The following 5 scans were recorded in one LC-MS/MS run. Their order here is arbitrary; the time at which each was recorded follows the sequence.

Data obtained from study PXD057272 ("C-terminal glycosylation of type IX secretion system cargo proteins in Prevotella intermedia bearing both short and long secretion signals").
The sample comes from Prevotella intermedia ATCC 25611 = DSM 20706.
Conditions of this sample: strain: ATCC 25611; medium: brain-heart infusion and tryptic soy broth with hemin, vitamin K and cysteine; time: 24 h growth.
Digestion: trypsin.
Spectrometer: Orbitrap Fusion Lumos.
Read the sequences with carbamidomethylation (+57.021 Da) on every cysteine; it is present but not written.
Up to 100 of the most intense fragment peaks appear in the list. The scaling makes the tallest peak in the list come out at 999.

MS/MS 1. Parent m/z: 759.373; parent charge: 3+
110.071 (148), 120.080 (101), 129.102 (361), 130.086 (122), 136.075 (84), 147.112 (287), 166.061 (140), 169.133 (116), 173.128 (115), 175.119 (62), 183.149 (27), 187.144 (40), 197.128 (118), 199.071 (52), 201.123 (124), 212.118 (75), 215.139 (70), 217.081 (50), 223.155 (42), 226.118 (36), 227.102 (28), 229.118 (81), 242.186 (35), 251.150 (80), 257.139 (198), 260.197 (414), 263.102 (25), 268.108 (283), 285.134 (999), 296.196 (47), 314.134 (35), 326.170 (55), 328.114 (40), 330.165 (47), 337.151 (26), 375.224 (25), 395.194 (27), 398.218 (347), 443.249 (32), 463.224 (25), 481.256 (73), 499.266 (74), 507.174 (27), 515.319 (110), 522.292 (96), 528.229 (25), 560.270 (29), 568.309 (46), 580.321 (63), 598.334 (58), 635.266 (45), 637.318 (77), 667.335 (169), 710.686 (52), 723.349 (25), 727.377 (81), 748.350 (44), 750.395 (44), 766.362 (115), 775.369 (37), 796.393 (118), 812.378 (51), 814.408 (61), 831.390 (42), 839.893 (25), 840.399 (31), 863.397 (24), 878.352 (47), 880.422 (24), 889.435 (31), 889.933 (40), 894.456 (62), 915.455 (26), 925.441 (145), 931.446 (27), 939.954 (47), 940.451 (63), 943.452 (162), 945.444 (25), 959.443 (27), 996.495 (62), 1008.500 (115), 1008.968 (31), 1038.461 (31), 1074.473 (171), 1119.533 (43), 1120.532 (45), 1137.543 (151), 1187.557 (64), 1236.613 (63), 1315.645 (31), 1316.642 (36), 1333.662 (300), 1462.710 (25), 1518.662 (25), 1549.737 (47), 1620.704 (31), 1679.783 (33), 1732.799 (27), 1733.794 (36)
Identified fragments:
285.134  b2
260.197  y2
129.102  y1-H2O
398.218  b3
1333.662  y11
147.112  y1
257.139  a2
667.335  y11++
943.452  b8
1137.543  y9
110.071  Imm-H
925.441  b8-H2O
201.123  int(TV)
130.086  y1-NH3
796.393  b7-H2O
197.128  int(PV)
169.133  int(PV-CO)
766.362  y6
173.128  int(TV-CO)
1008.500  y8
120.080  Imm-F
522.292  y4
727.377  b6
229.118  int(VE)
251.150  int(HL)
637.318  y5
499.266  b4
481.256  b4-H2O
215.139  int(LT)
580.321  b5-H2O
940.451  y16++ iso1
1236.613  y10
894.456  y7
996.495  y17++
814.408  b7
598.334  b5
326.170  int(EPV)
199.071  int(ES-H2O)
217.081  int(ES)
1549.737  y13
939.954  y16++
330.165  int(TVE)
568.309  int(PVENK)
1120.532  y9-H2O iso1
748.350  y6-H2O
1119.533  y9-H2O
223.155  int(HL-CO)
889.933  y15++ iso1
187.144  int(LT-CO)
775.369  y13++
1316.642  y11-NH3
242.186  y2-H2O
314.134  int(SEP)
443.249  int(LTVE)
889.435  y15++
1008.968  b17++
1315.645  y11-H2O
840.399  y14++ iso1
560.270  y9-H2O++
227.102  int(EP)
931.446  y16-NH3++
507.174  int(EDFD)
915.455  a8
1462.710  y12
263.102  int(DF)
375.224  y3
839.893  y14++
463.224  b8-H2O++
723.349  y12-NH3++
880.422  y15-H2O++
Peptide call: FHLTVESEPVENKEDFDIK
Match probability: 99%
RT (min): 36.3

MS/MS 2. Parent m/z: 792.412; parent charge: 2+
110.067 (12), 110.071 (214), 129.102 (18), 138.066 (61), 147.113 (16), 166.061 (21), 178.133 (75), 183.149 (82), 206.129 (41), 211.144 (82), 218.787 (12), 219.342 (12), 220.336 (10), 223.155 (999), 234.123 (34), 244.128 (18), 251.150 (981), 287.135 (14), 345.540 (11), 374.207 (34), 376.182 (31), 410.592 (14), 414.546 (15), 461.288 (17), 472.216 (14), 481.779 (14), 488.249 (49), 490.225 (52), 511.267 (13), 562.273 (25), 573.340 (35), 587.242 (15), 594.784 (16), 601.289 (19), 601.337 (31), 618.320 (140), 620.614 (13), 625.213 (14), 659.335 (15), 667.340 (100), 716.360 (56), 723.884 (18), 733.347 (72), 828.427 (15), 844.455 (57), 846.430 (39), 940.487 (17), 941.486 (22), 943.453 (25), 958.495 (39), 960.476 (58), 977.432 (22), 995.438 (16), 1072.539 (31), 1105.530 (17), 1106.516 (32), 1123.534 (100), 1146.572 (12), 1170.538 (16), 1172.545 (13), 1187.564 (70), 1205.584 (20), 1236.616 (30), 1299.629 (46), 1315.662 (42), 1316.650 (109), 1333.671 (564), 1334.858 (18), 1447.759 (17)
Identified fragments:
223.155  a2
251.150  b2
1333.671  y11
110.071  Imm-H
618.320  y5
1316.650  y11-NH3
667.340  y11++
1123.534  y9
211.144  int(LP)
183.149  int(LP-CO)
733.347  y6
960.476  y8
716.360  int(PIYNLD)
490.225  y4
488.249  int(PIYN)
1315.662  y11-H2O
846.430  y7
374.207  int(PIY)
1106.516  y9-NH3
601.337  int(PIYNL)
376.182  y3
1236.616  y10
562.273  y9++
943.453  y8-NH3
601.289  y5-NH3
723.884  y12++
129.102  y1-H2O
244.128  y2-H2O
461.288  b4
1105.530  y9-H2O
147.113  y1
828.427  y7-H2O
472.216  y4-H2O
Peptide call: HLPIYNLDKNNDK
Match probability: 99%
RT (min): 26.6

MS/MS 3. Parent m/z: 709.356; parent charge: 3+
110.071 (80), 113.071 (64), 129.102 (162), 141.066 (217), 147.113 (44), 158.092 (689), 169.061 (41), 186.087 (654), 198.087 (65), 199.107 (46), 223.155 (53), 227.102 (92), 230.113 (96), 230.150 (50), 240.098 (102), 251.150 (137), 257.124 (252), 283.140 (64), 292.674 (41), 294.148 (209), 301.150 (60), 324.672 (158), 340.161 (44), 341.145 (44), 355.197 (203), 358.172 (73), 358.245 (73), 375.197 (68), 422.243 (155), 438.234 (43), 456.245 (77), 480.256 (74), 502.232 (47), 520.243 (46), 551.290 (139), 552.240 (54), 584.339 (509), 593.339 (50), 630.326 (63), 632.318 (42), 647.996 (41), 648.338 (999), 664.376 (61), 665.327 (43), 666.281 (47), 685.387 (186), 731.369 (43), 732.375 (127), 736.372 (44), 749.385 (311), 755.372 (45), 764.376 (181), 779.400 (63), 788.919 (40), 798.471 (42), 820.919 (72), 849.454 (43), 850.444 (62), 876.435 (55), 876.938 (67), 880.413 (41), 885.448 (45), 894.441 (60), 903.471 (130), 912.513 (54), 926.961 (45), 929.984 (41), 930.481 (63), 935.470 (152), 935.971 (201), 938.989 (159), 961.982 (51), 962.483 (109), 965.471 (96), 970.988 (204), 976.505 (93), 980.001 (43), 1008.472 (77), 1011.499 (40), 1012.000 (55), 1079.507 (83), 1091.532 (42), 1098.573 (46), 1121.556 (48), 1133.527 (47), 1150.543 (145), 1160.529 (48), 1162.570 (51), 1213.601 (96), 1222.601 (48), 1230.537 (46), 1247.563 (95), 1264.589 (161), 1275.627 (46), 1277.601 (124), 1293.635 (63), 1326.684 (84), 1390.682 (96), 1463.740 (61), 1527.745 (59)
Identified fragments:
648.338  y5
158.092  a2
186.087  b2
584.339  y5-CH4SO
749.385  y6
257.124  b3
294.148  y2
970.988  y17++
355.197  int(PEK)
935.971  y16++ iso1
685.387  y6-CH4SO
764.376  y13++
129.102  y1-H2O
1264.589  b12
938.989  y17-CH4SO++
324.672  y5++
422.243  y3
935.470  y16++
1150.543  b11
551.290  y4
251.150  int(IH)
903.471  y16-CH4SO++
732.375  y13-CH4SO++
1277.601  y11
962.483  y17-NH3++
240.098  b3-NH3
1213.601  y11-CH4SO
1390.682  y12
230.113  int(TQ)
1247.563  b12-NH3
976.505  y8
227.102  int(PE)
1326.684  y12-CH4SO
110.071  Imm-H
456.245  int(TPEK)
480.256  int(TQIH)
358.245  y3-CH4SO
358.172  b4
820.919  y14++
375.197  y6++
876.938  y15-NH3++ iso1
283.140  int(ATQ-H2O)
630.326  y5-H2O
1463.740  y13-CH4SO
301.150  int(ATQ)
1527.745  y13
876.435  y15-NH3++
912.513  y8-CH4SO
223.155  int(IH-CO)
1162.570  y10
961.982  y17-H2O++
230.150  y2-CH4SO
502.232  int(PEKM[Oxidation])
1133.527  b11-NH3
199.107  int(TP)
1098.573  y10-CH4SO
926.961  y16-NH3++
755.372  y13-H2O++
340.161  b4-H2O
147.113  y1
736.372  b7
341.145  b4-NH3
731.369  y6-H2O
849.454  b8
798.471  y7-CH4SO
1091.532  y9
292.674  y5-CH4SO++
169.061  b2-NH3
788.919  y14-CH4SO++
Peptide call: NAATQIHLDADNLTPEKM[Oxidation]K
Match probability: 99%
RT (min): 29.6

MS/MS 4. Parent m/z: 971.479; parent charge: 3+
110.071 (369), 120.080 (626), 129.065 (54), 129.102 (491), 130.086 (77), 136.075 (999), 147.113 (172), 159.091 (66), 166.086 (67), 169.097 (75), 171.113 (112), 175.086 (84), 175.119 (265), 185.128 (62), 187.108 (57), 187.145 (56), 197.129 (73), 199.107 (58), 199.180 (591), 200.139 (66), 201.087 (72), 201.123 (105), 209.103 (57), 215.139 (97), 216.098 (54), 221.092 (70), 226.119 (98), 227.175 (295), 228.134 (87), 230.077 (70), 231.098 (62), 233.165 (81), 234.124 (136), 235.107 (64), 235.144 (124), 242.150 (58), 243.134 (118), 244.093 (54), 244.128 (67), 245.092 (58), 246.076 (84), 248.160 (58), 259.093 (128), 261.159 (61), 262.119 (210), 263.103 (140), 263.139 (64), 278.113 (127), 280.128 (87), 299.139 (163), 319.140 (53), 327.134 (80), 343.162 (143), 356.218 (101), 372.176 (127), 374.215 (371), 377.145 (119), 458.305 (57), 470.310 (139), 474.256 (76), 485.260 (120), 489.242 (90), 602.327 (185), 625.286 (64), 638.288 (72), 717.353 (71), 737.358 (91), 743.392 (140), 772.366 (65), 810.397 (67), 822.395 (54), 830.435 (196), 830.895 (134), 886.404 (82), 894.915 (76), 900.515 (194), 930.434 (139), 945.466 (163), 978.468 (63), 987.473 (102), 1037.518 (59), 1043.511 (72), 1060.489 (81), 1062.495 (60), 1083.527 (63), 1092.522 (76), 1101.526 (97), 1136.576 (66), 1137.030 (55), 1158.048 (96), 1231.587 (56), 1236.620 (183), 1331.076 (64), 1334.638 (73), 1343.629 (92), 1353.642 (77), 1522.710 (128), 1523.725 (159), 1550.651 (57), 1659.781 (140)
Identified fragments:
136.075  Imm-Y
199.180  a2
374.215  y3
110.071  Imm-H
227.175  b2
175.119  y1
830.435  y7
602.327  y5
1236.620  y10
945.466  y8
1523.725  y13 iso1
343.162  int(LND)
1659.781  y14
930.434  y16++
1522.710  y13
259.093  int(EE)
372.176  int(IEE)
485.260  b4
243.134  int(IE)
356.218  b3
215.139  int(IE-CO)
1158.048  y20++
1343.629  y23++
489.242  y4
228.134  int(LN)
886.404  y15-NH3++
894.915  y15++
1092.522  y19-NH3++
201.087  int(AE)
1043.511  y18++
717.353  y6
230.077  int(ND)
244.128  int(KD)
810.397  b7-NH3
200.139  int(LN-CO)
978.468  y17-NH3++
185.128  int(LA)
231.098  int(EE-CO)
Peptide call: LIEELNDLLAEHGNDYKDLDIDAQR
Match probability: 99%
RT (min): 47.9

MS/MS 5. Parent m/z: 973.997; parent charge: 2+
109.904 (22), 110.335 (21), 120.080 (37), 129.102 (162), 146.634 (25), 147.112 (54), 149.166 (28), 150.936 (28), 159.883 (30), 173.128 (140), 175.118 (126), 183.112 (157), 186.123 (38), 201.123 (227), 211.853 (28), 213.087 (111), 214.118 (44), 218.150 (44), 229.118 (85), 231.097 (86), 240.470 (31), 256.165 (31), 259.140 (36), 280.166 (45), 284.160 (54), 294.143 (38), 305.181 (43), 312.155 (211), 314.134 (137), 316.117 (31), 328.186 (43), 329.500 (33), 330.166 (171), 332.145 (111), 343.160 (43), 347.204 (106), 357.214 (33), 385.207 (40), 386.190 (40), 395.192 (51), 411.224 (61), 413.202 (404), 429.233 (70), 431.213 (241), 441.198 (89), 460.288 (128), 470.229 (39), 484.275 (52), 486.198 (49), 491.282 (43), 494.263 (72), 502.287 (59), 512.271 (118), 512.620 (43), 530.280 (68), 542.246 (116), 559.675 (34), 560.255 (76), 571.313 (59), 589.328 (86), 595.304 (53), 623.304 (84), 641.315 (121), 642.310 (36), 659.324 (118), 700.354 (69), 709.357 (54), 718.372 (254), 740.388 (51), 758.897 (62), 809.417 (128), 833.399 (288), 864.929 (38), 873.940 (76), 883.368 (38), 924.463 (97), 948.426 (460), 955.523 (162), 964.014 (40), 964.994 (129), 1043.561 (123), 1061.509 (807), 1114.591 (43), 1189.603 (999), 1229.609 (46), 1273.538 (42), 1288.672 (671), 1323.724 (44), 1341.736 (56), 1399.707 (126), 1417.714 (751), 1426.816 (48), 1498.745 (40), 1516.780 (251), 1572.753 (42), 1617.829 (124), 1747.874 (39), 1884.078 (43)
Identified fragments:
1189.603  y10
1061.509  y9
1417.714  y12
1288.672  y11
948.426  y8
413.202  b4-H2O
833.399  y7
718.372  y6
1516.780  y13
431.213  b4
201.123  b2
312.155  b3-H2O
330.166  b3
183.112  b2-H2O
173.128  a2
314.134  int(TET-H2O)
964.994  precursor-H2O++
460.288  y4
809.417  y14++
175.118  y1
1399.707  y12-H2O
1617.829  y14
641.315  b6-H2O
659.324  b6
512.271  b5-H2O
213.087  int(TE-H2O)
332.145  int(TET)
347.204  y3
924.463  y16++
589.328  y5
231.097  int(TE)
229.118  int(VE)
873.940  y15++
429.233  int(TVEV)
700.354  y6-H2O
530.280  b5
758.897  y13++
502.287  a5
571.313  y5-H2O
709.357  y12++
595.304  y10++
740.388  b7-H2O
491.282  b9-H2O++
1114.591  b10
328.186  int(VEV)
864.929  y15-H2O++
259.140  y2-NH3
357.214  int(EVK)
Peptide call: VTETVEVKLDDEELATR
Match probability: 99%
RT (min): 35.9